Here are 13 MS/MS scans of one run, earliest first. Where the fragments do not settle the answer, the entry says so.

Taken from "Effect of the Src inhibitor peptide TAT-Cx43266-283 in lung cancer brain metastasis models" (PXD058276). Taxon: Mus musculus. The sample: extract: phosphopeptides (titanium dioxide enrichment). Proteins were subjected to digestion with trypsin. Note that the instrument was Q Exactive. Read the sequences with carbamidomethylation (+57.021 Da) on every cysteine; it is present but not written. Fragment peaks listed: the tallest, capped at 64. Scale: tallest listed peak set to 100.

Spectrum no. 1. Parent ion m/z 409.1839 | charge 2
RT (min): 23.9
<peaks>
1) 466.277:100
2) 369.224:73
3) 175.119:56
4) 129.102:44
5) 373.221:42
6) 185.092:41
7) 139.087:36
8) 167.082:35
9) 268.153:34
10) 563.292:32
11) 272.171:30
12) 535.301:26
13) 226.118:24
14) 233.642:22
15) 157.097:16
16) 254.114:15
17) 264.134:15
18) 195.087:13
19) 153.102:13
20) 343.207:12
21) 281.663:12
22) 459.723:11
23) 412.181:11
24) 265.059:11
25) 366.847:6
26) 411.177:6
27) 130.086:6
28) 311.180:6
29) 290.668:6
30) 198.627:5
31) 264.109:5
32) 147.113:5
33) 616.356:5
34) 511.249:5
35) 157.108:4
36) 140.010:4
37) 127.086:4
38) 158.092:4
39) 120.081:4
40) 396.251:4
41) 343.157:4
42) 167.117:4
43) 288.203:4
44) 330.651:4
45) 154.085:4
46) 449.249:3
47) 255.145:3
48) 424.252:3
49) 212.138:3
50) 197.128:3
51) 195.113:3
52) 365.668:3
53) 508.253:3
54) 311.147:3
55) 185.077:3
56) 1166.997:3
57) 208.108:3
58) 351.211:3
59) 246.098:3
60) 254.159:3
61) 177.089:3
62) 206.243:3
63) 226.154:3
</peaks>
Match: SPS[Phospho]PPPR [confident]
PTMs: phosphorylation on S3
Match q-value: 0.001
Interpreted peaks:
* 175.119 = y1
* 272.171 = y2
* 369.224 = y3
* 466.277 = y4
* 233.642 = y4²⁺
* 365.668 = y6²⁺
* 185.092 = b2
* 157.108 = y1-H2O
* 158.092 = y1-NH3
* 254.159 = y2-H2O
* 255.145 = y2-NH3
* 449.249 = y4-NH3
* 535.301 = y5-H3PO4
* 268.153 = y5-H3PO4²⁺
* 167.082 = b2-H2O
* 254.114 = b3-H3PO4
* 157.097 = a2
* 167.117 = internal PP-CO
* 195.113 = internal PP
* 265.059 = internal PS[Phospho]

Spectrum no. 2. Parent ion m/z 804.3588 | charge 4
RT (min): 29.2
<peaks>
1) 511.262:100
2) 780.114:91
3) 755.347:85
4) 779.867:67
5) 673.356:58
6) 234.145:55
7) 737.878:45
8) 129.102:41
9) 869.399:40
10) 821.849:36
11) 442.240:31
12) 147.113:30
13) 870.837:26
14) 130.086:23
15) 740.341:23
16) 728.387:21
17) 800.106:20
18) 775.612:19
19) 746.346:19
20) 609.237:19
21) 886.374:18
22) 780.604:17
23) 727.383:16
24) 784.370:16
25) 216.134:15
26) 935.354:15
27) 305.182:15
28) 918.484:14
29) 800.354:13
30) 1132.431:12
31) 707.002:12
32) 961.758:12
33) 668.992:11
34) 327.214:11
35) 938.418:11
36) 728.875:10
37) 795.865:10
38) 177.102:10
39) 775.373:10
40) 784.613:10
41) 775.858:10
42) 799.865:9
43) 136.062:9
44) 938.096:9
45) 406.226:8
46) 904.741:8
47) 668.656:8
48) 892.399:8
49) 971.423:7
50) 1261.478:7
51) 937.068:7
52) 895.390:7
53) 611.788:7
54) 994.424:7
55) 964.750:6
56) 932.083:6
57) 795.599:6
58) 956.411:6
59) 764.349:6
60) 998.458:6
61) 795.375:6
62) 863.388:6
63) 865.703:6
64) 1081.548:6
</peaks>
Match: GLRDS[Phospho]PSSSEDREEDEPSSRPVTSQTASK [probable]
PTMs: phosphorylation on S5
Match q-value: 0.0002
Species: Mus musculus
Interpreted peaks:
* 147.113 = y1
* 234.145 = y2
* 305.182 = y3
* 406.226 = y4
* 918.484 = y9
* 673.356 = y13²⁺
* 737.878 = y14²⁺
* 668.656 = y18³⁺
* 707.002 = y19³⁺
* 869.399 = y24³⁺
* 327.214 = b3
* 442.240 = b4
* 609.237 = b5
* 870.837 = b15²⁺
* 935.354 = b16²⁺
* 937.068 = b25³⁺
* 994.424 = b27³⁺
* 129.102 = y1-H2O
* 130.086 = y1-NH3
* 216.134 = y2-H2O
* 728.875 = y14-H2O²⁺
* 511.262 = b5-H3PO4
* 998.458 = b10-H3PO4
* 821.849 = b15-H3PO4²⁺
* 886.374 = b16-H3PO4²⁺
* 779.867 = precursor-H3PO4⁴⁺
* 800.106 = precursor-NH3⁴⁺
* 668.992 = y18³⁺ isotope
* 780.114 = precursor-H3PO4⁴⁺ isotope
* 800.354 = precursor-NH3⁴⁺ isotope

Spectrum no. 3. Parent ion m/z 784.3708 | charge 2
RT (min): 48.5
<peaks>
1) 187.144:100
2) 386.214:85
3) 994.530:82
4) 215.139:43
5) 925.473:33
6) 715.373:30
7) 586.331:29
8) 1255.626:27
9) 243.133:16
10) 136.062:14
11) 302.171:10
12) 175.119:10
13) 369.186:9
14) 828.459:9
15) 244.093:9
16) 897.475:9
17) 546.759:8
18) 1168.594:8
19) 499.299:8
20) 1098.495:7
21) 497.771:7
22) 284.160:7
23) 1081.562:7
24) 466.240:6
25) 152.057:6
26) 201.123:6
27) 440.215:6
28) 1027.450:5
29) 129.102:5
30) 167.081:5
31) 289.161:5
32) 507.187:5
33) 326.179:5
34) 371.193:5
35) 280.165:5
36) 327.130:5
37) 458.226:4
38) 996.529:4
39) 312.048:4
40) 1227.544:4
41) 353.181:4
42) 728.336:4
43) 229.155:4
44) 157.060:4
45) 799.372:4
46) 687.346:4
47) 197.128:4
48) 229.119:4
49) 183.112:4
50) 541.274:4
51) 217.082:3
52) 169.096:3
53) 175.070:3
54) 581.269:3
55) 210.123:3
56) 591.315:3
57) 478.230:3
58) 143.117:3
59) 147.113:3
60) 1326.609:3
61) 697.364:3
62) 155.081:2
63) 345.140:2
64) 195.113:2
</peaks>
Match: TISSSPS[Phospho]IESLPGGR [confident]
PTMs: phosphorylation on S7
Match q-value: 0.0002
Species: Mus musculus
Interpreted peaks:
* 175.119 = y1
* 289.161 = y3
* 386.214 = y4
* 499.299 = y5
* 586.331 = y6
* 715.373 = y7
* 828.459 = y8
* 546.759 = y10²⁺
* 215.139 = b2
* 302.171 = b3
* 369.186 = y4-NH3
* 697.364 = y7-H2O
* 897.475 = y9-H3PO4
* 994.530 = y10-H3PO4
* 497.771 = y10-H3PO4²⁺
* 1081.562 = y11-H3PO4
* 581.269 = y11-H2O²⁺
* 1168.594 = y12-H3PO4
* 1255.626 = y13-H3PO4
* 197.128 = b2-H2O
* 284.160 = b3-H2O
* 371.193 = b4-H2O
* 458.226 = b5-H2O
* 187.144 = a2
* 155.081 = internal PG
* 157.060 = internal SS-H2O
* 175.070 = internal SS
* 183.112 = internal IS-H2O
* 201.123 = internal IS
* 217.082 = internal ES
* 243.133 = internal IE
* 507.187 = internal PS[Phospho]IE

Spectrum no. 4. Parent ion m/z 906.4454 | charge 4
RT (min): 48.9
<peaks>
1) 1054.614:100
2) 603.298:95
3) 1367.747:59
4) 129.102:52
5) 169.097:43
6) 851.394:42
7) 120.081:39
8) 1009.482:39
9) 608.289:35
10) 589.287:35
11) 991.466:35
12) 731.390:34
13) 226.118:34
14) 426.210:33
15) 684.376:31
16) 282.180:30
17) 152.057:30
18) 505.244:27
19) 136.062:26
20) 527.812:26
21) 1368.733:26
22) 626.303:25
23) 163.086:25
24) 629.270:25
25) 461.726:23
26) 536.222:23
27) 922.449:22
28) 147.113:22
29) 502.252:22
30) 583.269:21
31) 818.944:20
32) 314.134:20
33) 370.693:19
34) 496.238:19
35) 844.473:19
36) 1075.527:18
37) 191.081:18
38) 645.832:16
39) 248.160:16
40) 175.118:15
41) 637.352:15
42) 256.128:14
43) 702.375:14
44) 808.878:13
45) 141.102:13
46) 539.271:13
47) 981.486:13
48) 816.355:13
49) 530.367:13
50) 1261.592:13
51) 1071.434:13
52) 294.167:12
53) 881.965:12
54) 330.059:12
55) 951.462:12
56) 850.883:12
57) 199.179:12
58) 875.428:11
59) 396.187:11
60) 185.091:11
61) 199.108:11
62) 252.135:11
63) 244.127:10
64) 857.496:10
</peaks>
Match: RHSGTSPQASPALLTEEGS[Phospho]PTAPTDPILKPEETK [confident]
PTMs: phosphorylation on S19
Species: Mus musculus
Interpreted peaks:
* 147.113 = y1
* 248.160 = y2
* 603.298 = y5
* 731.390 = y6
* 844.473 = y7
* 1054.614 = y9
* 527.812 = y9²⁺
* 1367.747 = y12
* 684.376 = y12²⁺
* 818.944 = y15²⁺
* 294.167 = b2
* 539.271 = b5
* 626.303 = b6
* 426.210 = b8²⁺
* 922.449 = b9
* 461.726 = b9²⁺
* 1009.482 = b10
* 505.244 = b10²⁺
* 589.287 = b12²⁺
* 645.832 = b13²⁺
* 702.375 = b14²⁺
* 129.102 = y1-H2O
* 608.289 = b6-H2O
* 991.466 = b10-H2O
* 496.238 = b10-H2O²⁺
* 981.486 = a10
* 141.102 = internal PA-CO
* 169.097 = internal PA
* 185.091 = internal SP
* 199.108 = internal PT
* 226.118 = internal PQ
* 256.128 = internal ASP
* 282.180 = internal PAL
* 314.134 = internal PTD
* 583.269 = internal PTAPTD
* 637.352 = internal PTDPIL

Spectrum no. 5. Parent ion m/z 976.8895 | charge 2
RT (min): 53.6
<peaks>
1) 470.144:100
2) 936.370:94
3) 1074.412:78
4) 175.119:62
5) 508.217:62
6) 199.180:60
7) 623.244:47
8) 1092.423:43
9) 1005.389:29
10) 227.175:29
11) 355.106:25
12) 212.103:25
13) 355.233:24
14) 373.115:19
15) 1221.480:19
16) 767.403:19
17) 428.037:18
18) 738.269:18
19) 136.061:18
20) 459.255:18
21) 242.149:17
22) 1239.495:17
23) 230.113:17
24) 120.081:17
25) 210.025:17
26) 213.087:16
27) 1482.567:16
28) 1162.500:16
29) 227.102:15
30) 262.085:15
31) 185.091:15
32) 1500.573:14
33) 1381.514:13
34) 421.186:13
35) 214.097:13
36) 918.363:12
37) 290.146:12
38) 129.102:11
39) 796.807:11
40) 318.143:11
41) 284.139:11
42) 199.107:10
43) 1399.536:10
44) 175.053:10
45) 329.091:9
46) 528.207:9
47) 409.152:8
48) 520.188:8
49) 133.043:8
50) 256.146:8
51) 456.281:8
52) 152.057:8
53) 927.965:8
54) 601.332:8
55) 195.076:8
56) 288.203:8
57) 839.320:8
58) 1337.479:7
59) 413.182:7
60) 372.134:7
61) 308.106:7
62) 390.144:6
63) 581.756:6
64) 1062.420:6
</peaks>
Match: LLQTCFSS[Phospho]PTDDSMDR [confident]
PTMs: phosphorylation on S8
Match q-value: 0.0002
Species: Mus musculus
Interpreted peaks:
* 175.119 = y1
* 290.146 = y2
* 421.186 = y3
* 508.217 = y4
* 623.244 = y5
* 738.269 = y6
* 839.320 = y7
* 936.370 = y8
* 1337.479 = y11
* 227.175 = b2
* 355.233 = b3
* 456.281 = b4
* 918.363 = y8-H2O
* 1005.389 = y9-H3PO4
* 1092.423 = y10-H3PO4
* 1239.495 = y11-H3PO4
* 1500.573 = y13-H3PO4
* 199.180 = a2
* 199.107 = internal PT
* 212.103 = internal QT-H2O
* 230.113 = internal QT
* 242.149 = internal LQ
* 262.085 = internal TC
* 308.106 = internal CF
* 372.134 = internal QTC-H2O
* 390.144 = internal QTC
* 409.152 = internal TCF
* 120.081 = imm(F)
* 133.043 = imm(C(cam))

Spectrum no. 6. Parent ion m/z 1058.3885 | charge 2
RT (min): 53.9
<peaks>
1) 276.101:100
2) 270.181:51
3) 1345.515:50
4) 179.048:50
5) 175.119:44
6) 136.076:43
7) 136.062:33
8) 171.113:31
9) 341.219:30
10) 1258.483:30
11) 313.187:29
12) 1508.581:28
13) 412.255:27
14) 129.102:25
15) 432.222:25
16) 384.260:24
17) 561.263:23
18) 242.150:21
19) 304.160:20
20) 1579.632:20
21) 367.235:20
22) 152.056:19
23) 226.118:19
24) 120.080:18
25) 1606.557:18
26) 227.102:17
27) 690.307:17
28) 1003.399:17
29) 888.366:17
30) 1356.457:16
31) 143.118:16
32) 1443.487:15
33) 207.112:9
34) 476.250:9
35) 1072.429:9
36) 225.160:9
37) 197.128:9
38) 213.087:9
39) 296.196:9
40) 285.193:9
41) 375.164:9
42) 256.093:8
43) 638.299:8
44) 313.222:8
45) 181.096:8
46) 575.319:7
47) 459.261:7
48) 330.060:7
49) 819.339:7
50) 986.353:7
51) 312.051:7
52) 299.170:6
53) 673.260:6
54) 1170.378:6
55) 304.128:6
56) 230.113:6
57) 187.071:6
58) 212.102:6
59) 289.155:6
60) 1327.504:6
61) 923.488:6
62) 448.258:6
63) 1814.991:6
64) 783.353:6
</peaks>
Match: GLVAAYSGES[Phospho]DS[Phospho]EEEQER [confident]
PTMs: phosphorylation on S10 and phosphorylation on S12
Species: Mus musculus
Interpreted peaks:
* 175.119 = y1
* 304.160 = y2
* 432.222 = y3
* 561.263 = y4
* 690.307 = y5
* 819.339 = y6
* 986.353 = y7
* 171.113 = b2
* 270.181 = b3
* 341.219 = b4
* 412.255 = b5
* 575.319 = b6
* 888.366 = y7-H3PO4
* 1003.399 = y8-H3PO4
* 1356.457 = y11-H3PO4
* 1443.487 = y12-H3PO4
* 1606.557 = y13-H3PO4
* 143.118 = a2
* 313.222 = a4
* 384.260 = a5
* 242.150 = internal VAA
* 136.076 = imm(Y)

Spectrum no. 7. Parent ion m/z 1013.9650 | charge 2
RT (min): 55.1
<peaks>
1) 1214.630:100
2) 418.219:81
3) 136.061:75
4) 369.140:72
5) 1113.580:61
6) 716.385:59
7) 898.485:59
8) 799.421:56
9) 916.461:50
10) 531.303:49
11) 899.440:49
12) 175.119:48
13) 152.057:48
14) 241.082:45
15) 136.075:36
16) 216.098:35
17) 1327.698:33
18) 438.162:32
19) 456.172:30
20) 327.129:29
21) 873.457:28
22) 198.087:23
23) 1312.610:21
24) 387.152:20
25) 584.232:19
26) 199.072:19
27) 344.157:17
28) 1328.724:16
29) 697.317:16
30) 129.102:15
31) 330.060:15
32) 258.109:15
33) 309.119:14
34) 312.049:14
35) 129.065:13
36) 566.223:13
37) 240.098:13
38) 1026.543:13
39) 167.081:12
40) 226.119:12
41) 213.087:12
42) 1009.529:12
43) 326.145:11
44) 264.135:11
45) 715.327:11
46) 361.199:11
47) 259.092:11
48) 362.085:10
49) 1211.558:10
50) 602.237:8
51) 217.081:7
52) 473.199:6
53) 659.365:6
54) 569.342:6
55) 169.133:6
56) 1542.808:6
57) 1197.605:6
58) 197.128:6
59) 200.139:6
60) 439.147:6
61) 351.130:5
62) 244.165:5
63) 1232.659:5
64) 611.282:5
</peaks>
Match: EEQSQITSQVT[Phospho]GQIGWR [confident]
PTMs: phosphorylation on T11
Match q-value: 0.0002
Species: Mus musculus
Interpreted peaks:
* 175.119 = y1
* 361.199 = y2
* 418.219 = y3
* 531.303 = y4
* 659.365 = y5
* 716.385 = y6
* 1211.558 = y10
* 1312.610 = y11
* 259.092 = b2
* 387.152 = b3
* 602.237 = b5
* 715.327 = b6
* 799.421 = y7-H3PO4
* 898.485 = y8-H3PO4
* 1026.543 = y9-H3PO4
* 1113.580 = y10-H3PO4
* 1214.630 = y11-H3PO4
* 1542.808 = y14-H3PO4
* 241.082 = b2-H2O
* 369.140 = b3-H2O
* 456.172 = b4-H2O
* 584.232 = b5-H2O
* 697.317 = b6-H2O
* 198.087 = internal QS-H2O
* 216.098 = internal QS
* 240.098 = internal EQ-H2O
* 258.109 = internal EQ
* 326.145 = internal QSQ-H2O
* 344.157 = internal QSQ
* 473.199 = internal EQSQ

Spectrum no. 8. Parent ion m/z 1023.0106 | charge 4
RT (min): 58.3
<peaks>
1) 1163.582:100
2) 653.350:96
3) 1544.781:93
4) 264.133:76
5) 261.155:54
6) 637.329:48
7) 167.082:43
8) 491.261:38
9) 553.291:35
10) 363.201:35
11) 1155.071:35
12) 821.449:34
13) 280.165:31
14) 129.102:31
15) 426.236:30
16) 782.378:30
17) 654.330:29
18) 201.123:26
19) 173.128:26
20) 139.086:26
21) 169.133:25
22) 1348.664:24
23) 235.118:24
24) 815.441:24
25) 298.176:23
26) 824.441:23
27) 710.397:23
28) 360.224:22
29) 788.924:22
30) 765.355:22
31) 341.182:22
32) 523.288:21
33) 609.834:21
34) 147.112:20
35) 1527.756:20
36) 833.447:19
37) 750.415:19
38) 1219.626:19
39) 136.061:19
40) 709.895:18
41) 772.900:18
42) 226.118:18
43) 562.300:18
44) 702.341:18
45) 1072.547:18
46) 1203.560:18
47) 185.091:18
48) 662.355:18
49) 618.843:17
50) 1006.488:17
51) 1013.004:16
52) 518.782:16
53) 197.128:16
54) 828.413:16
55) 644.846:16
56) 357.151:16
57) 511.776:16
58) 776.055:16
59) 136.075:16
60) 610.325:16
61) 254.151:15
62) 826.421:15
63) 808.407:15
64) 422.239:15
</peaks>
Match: S[Phospho]PPVQPHTPVTISLGTAPSLQNNQPVEFNHAINYVNK [probable]; SPPVQPHT[Phospho]PVTISLGTAPSLQNNQPVEFNHAINYVNK [unlikely]
Positional isomers that this scan does not fully resolve.
PTMs: phosphorylation on S1
Species: Mus musculus
Interpreted peaks for the leading candidate:
* 147.112 = y1
* 261.155 = y2
* 360.224 = y3
* 523.288 = y4
* 637.329 = y5
* 750.415 = y6
* 821.449 = y7
* 1072.547 = y9
* 1219.626 = y10
* 1348.664 = y11
* 1544.781 = y13
* 772.900 = y13²⁺
* 1163.582 = y20²⁺
* 776.055 = y20³⁺
* 129.102 = y1-H2O
* 1527.756 = y13-NH3
* 828.413 = y14-NH3²⁺
* 1006.488 = y17-NH3²⁺
* 1155.071 = y20-NH3²⁺
* 167.082 = b2-H3PO4
* 264.133 = b3-H3PO4
* 363.201 = b4-H3PO4
* 491.261 = b5-H3PO4
* 826.421 = b8-H3PO4
* 511.776 = b10-H3PO4²⁺
* 1203.560 = b11-H2O
* 562.300 = b11-H3PO4²⁺
* 618.843 = b12-H3PO4²⁺
* 662.355 = b13-H3PO4²⁺
* 702.341 = b13-H2O²⁺
* 833.447 = b17-H3PO4²⁺
* 169.133 = internal PV-CO
* 173.128 = internal VT-CO
* 185.091 = internal PS
* 197.128 = internal PV
* 201.123 = internal VT
* 226.118 = internal QP
* 235.118 = internal PH
* 280.165 = internal TPV-H2O
* 298.176 = internal TPV
* 357.151 = internal QNN
* 422.239 = internal PPVQ
* 426.236 = internal PSLQ
* 136.075 = imm(Y)

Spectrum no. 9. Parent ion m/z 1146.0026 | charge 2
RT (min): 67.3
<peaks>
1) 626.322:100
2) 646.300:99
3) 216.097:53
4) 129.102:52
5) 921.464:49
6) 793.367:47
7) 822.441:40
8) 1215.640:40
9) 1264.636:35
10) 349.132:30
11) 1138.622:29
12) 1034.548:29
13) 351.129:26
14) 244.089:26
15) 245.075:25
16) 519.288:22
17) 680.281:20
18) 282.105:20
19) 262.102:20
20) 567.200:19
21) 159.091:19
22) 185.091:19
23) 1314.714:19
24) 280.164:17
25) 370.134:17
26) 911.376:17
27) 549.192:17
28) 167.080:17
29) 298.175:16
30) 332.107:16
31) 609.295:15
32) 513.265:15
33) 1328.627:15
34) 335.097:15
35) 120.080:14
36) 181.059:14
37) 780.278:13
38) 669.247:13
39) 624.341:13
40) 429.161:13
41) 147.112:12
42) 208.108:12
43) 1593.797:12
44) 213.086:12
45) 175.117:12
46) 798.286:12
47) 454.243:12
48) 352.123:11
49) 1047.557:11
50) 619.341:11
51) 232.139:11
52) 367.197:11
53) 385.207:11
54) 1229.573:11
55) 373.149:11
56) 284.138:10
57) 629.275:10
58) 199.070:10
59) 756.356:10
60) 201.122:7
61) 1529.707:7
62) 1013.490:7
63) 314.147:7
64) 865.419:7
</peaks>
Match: SGSSS[Phospho]PDSEITELKFPSISQD [likely]; SGSS[Phospho]SPDSEITELKFPSISQD [unlikely]
Positional isomers that this scan does not fully resolve.
Species: Mus musculus
Interpreted peaks for the leading candidate:
* 262.102 = y2
* 349.132 = y3
* 646.300 = y6
* 793.367 = y7
* 921.464 = y8
* 1034.548 = y9
* 1264.636 = y11
* 1593.797 = y14
* 244.089 = y2-H2O
* 245.075 = y2-NH3
* 332.107 = y3-NH3
* 629.275 = y6-NH3
* 280.164 = internal PSI-H2O
* 298.175 = internal PSI
* 385.207 = internal PSIS
* 429.161 = internal PDSE
* 513.265 = internal PSISQ
* 120.080 = imm(F)

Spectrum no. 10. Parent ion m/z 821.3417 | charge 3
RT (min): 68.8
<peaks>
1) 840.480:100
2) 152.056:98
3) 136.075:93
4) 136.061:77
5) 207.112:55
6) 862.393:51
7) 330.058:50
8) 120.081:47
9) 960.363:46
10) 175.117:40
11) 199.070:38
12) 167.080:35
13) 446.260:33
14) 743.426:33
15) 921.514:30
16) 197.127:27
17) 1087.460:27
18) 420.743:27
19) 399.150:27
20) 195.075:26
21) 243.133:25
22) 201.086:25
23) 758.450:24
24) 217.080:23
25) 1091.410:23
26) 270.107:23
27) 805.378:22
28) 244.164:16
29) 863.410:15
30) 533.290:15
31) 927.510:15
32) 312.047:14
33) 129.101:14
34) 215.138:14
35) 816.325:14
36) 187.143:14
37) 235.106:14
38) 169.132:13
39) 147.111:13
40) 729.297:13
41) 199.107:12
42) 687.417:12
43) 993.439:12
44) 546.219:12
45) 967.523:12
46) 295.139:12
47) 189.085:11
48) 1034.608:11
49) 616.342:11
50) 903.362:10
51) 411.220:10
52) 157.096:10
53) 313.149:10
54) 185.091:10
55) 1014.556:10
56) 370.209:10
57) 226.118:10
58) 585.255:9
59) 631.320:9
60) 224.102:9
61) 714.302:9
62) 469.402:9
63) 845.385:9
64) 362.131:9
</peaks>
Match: ESAEFSVLEYSEMGSSFNGS[Phospho]PK [confident]
PTMs: phosphorylation on S20
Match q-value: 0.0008
Species: Mus musculus
Interpreted peaks:
* 147.111 = y1
* 244.164 = y2
* 729.297 = y6
* 816.325 = y7
* 903.362 = y8
* 960.363 = y9
* 1091.410 = y10
* 546.219 = y10²⁺
* 217.080 = b2
* 863.410 = b8
* 129.101 = y1-H2O
* 157.096 = y3-H3PO4²⁺
* 370.209 = y4-H3PO4
* 631.320 = y6-H3PO4
* 805.378 = y8-H3PO4
* 862.393 = y9-H3PO4
* 993.439 = y10-H3PO4
* 199.070 = b2-H2O
* 270.107 = b3-H2O
* 399.150 = b4-H2O
* 845.385 = b8-H2O
* 189.085 = a2
* 120.081 = imm(F)
* 136.075 = imm(Y)

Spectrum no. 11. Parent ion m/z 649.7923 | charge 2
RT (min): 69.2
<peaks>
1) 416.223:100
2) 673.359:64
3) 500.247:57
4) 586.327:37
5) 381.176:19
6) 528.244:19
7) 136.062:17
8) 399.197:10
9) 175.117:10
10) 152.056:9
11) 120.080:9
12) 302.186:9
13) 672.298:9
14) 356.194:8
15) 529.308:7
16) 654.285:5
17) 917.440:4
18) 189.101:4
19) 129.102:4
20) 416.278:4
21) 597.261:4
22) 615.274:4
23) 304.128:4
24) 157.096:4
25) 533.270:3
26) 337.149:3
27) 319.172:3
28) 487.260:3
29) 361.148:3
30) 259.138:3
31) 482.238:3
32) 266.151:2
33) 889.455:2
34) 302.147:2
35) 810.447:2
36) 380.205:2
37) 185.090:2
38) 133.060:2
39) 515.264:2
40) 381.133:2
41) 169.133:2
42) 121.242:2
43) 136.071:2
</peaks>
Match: [Gln->pyro-Glu]-QSIS[Phospho]FSGLPSGR [probable]; [Gln->pyro-Glu]-QS[Phospho]ISFSGLPSGR [unlikely]
Positional isomers that this scan does not fully resolve.
PTMs: cyclisation to pyroglutamate on the N-terminus and phosphorylation on S4
Species: Mus musculus
Interpreted peaks for the leading candidate:
* 175.117 = y1
* 319.172 = y3
* 416.223 = y4
* 529.308 = y5
* 586.327 = y6
* 673.359 = y7
* 302.147 = y3-NH3
* 399.197 = y4-NH3
* 889.455 = y9-H3PO4
* 381.176 = b4-H3PO4
* 528.244 = b5-H3PO4
* 615.274 = b6-H3PO4
* 672.298 = b7-H3PO4
* 157.096 = internal PS-CO
* 185.090 = internal PS
* 120.080 = imm(F)

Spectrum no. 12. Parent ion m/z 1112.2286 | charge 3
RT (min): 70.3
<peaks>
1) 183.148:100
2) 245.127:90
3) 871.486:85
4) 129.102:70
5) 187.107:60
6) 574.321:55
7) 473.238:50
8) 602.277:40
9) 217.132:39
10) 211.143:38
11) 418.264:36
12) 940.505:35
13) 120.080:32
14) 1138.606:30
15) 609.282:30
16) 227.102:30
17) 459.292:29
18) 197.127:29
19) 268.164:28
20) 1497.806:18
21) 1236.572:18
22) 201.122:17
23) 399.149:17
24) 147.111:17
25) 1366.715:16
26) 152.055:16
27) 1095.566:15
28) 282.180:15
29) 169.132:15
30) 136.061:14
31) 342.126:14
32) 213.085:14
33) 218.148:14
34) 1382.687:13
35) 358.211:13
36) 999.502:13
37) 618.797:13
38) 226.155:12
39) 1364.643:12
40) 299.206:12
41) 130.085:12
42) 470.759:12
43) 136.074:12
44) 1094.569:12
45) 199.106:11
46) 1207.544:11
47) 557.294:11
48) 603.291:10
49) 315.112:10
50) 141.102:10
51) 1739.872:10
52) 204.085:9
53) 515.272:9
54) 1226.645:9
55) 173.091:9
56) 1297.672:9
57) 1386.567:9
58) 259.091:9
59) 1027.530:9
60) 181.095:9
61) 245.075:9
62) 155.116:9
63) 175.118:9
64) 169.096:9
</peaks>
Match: KVAPLATTEDSLASIPFIDEPTS[Phospho]PSIDLQAK [probable]
PTMs: phosphorylation on S23
Species: Mus musculus
Interpreted peaks:
* 147.111 = y1
* 218.148 = y2
* 459.292 = y4
* 574.321 = y5
* 871.486 = y8
* 1236.572 = y11
* 618.797 = y11²⁺
* 299.206 = b3
* 557.294 = b11²⁺
* 1226.645 = b12
* 1497.806 = b15
* 129.102 = y1-H2O
* 130.085 = y1-NH3
* 201.122 = y2-NH3
* 940.505 = y9-H3PO4
* 470.759 = y9-H3PO4²⁺
* 1138.606 = y11-H3PO4
* 1382.687 = y13-H3PO4
* 1739.872 = y16-H3PO4
* 211.143 = b2-NH3
* 282.180 = b3-NH3
* 141.102 = b3-H2O²⁺
* 1095.566 = b11-H2O
* 1366.715 = b14-H2O
* 268.164 = internal VAP
* 342.126 = internal DEP
* 358.211 = internal IPF
* 473.238 = internal PFID
* 602.277 = internal PFIDE
* 120.080 = imm(F)

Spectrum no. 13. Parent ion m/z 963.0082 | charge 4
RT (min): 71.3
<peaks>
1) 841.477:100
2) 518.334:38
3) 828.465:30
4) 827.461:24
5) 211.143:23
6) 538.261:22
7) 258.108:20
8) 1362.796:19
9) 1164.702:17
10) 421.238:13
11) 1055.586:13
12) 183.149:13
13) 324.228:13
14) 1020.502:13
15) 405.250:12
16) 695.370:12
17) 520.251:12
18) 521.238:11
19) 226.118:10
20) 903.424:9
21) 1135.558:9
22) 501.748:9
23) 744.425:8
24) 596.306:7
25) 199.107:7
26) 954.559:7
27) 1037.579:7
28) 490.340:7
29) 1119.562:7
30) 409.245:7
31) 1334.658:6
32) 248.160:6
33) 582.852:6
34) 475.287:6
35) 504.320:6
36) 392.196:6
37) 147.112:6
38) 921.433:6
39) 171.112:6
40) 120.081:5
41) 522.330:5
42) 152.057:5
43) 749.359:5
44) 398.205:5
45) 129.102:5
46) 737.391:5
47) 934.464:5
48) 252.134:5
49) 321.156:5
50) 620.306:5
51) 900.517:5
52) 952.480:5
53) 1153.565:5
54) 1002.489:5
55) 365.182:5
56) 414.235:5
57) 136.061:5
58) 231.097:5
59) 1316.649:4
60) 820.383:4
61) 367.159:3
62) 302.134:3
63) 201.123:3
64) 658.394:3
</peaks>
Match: AS[Phospho]PATQPPPLLPPSTPGPDATVVGSAPTPLLPPSATAAVK [possible]; ASPAT[Phospho]QPPPLLPPSTPGPDATVVGSAPTPLLPPSATAAVK [unlikely]
Positional isomers that this scan does not fully resolve.
Interpreted peaks for the leading candidate:
* 147.112 = y1
* 744.425 = y8
* 841.477 = y9
* 421.238 = y9²⁺
* 954.559 = y10
* 1164.702 = y12
* 582.852 = y12²⁺
* 1362.796 = y14
* 1153.565 = b11
* 129.102 = y1-H2O
* 538.261 = b6-H3PO4
* 1055.586 = b11-H3PO4
* 1135.558 = b11-H2O
* 252.134 = internal PGP
* 324.228 = internal PLL
* 367.159 = internal PGPD
* 398.205 = internal PATQ
* 405.250 = internal PPPL
* 409.245 = internal PTPL
* 518.334 = internal PPPLL
* 522.330 = internal PTPLL